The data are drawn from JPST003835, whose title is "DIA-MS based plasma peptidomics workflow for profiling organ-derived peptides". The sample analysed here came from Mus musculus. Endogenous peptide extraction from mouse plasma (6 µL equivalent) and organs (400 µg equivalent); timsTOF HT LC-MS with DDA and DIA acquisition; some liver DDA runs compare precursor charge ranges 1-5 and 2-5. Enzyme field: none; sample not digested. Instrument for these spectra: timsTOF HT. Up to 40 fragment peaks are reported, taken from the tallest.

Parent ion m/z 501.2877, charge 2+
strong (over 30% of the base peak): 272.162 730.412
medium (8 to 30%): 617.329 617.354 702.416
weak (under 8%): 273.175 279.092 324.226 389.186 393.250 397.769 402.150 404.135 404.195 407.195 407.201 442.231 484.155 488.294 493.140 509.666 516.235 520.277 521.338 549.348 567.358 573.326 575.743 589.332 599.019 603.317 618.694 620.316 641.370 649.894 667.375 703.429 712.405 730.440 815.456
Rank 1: KDYPLIPVG
Certainty: good, 90%
Modified residues: none
Chemical formula: C48H76N10O13
Error: +1.5 ppm
Backbone bonds with an ion: 3 of 8
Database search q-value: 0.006
Taxon: Mus musculus
Precursor neutral mass: 1000.561 Da
Residues the ladder does not order: K1-Y3, P4-L5, P7-G9
Annotated peaks:
y3	272.162
b3	407.195
b5	617.329
b6	730.412
b3-H2O	389.186
b6-H2O	712.405
a5	589.332
a6	702.416
int. PLI	324.226